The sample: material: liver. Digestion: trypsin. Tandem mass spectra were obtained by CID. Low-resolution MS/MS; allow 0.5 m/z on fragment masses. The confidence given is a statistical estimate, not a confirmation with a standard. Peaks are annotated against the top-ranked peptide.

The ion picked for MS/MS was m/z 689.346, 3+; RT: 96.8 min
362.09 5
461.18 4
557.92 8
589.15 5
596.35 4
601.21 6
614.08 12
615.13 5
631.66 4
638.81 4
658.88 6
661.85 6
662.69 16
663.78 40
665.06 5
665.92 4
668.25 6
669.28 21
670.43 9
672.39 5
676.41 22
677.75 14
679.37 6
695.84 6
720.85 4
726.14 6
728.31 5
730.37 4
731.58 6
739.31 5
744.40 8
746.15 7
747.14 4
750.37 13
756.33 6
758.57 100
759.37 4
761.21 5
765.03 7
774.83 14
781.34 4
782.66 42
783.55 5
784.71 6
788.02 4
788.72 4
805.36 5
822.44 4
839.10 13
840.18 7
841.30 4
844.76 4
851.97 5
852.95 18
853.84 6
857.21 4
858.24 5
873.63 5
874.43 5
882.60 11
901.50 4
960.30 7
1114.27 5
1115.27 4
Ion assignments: {"461.18": "y4", "676.41": "y6 +SQ", "661.85": "y11²⁺", "782.66": "y13²⁺ +QI", "882.60": "y15²⁺ +AE", "744.40": "b6", "557.92": "b9²⁺ +IQE", "852.95": "b14²⁺", "614.08": "b10²⁺ or b5-NH3"}
Peptide: [+57.0215]-NMAEQIIQEIYSQVQSK [moderate]; alternatively NM[+57.0215]AEQIIQEIYSQVQSK [very low]
Localization is not certain.
Neutral mass: 2065.016 Da